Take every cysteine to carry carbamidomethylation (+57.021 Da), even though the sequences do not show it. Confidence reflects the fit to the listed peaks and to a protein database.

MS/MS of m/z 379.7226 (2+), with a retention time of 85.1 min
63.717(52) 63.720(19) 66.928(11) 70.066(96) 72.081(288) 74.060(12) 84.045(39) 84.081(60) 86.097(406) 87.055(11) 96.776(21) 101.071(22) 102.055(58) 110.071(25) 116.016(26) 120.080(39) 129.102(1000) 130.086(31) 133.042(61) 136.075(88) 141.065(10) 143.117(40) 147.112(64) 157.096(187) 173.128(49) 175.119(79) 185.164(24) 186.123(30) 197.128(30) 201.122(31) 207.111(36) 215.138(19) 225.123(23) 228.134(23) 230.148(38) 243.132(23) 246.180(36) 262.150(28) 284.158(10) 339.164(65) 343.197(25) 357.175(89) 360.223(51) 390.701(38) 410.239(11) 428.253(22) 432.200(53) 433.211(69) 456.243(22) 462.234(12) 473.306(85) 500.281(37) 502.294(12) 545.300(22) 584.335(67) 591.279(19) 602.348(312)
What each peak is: y1 +K (147.112); y2 +V (246.180); y3 +N (360.223); y4 +L (473.306); y5 +E (602.348); b2 +GV (157.096); y1-17 (130.086); y3-17 (343.197); y5-18 (584.335); a2 (129.102); internal EL-28 (215.138); internal EL-18 (225.123); internal LN (228.134); internal EL (243.132); internal ELN-18 (339.164); internal ELN (357.175); internal VELN (456.243); imm(V) (72.081); imm(E-18) (84.045); imm(K-17) (84.081); imm(L/I) (86.097); imm(N) (87.055); imm(E) (102.055)
Match: GVELNVK
ID confidence: confident
Mods: none
Formula: C33H59N9O11
Matched intensity: 72%

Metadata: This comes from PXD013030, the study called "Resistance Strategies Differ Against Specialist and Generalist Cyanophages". Recorded for this sample: organism: Synechococcus; treatment: cyanophage infection. Proteolytic enzyme: trypsin. The fragmentation method was HCD, and the measurements were made on Q Exactive.